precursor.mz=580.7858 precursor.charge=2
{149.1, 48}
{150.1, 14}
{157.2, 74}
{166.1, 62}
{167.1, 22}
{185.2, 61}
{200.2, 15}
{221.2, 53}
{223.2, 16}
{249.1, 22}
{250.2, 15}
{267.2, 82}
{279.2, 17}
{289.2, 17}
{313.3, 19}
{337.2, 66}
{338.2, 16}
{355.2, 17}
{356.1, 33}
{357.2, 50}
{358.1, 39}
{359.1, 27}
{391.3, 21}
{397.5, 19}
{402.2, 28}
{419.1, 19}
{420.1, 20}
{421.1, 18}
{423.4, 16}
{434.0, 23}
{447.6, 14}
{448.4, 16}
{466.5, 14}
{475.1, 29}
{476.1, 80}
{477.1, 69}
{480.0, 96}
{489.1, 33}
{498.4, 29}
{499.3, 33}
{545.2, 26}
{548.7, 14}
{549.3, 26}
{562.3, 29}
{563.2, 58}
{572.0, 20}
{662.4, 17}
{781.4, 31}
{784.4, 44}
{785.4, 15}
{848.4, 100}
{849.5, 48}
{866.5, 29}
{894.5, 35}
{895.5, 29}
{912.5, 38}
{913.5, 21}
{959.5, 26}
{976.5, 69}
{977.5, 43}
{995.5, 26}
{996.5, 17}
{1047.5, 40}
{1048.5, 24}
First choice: none found
Precursor neutral mass: 1159.557 Da

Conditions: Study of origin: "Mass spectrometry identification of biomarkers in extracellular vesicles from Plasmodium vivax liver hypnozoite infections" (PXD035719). Experimental condition: material: plasma extracellular vesicles. Cleaved with trypsin. The measurements used Orbitrap Fusion Lumos as the mass spectrometer and HCD for fragmentation. Fragment tolerance: 0.5 m/z.